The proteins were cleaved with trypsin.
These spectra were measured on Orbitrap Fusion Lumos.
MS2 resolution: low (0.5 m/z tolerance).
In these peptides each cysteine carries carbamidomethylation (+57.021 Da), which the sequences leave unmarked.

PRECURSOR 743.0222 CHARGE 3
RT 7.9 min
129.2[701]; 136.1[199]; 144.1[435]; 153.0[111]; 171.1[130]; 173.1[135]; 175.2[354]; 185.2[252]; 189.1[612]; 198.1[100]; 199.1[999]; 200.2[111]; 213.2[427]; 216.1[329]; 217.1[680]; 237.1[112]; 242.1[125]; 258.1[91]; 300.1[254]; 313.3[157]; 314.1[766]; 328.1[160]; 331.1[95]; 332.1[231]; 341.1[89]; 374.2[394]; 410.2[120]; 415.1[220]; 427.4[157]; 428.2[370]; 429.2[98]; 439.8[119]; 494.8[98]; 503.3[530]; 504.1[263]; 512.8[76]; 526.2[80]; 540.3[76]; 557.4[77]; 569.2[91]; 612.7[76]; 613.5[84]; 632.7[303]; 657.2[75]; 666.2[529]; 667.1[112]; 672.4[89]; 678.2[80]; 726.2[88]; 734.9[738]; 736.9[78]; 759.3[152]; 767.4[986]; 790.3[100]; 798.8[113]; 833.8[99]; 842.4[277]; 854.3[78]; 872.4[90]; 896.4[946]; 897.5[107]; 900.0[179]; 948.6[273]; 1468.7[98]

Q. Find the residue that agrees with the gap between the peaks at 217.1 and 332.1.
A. The two peaks differ by 115.0; this matches aspartate (D), residue mass 115.0.

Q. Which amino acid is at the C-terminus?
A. Arginine, i.e. R.

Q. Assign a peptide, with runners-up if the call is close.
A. DTDPDSKPFSLQETYEAKR
Assignment confidence: very strong

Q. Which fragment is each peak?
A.
175.2,y1
374.2,y3
503.3,y4
767.4,y6
896.4,y7
512.8,y8++
569.2,y9++
612.7,y10++
1468.7,y12
734.9,y12++
798.8,y13++
842.4,y14++
900.0,y15++
948.6,y16++
632.7,y16+++
217.1,b2
332.1,b3
759.3,b7
199.1,b2-H2O
314.1,b3-H2O
526.2,b5-H2O
657.2,b12-H2O++
189.1,a2
666.2,y5 or b12++
136.1,immonium Y
897.5,y7 isotope

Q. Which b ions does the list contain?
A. b2, b3 and b7.

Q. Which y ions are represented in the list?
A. y1, y3, y4, y6, y7, y8, y9, y10, y12, y13, y14, y15 and y16.

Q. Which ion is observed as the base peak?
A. Ion b2-H2O is the peak at m/z 199.1: the first 2 residues (DT), charge 1+ after loss of water.

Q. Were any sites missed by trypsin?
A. 1 left uncut: after K18.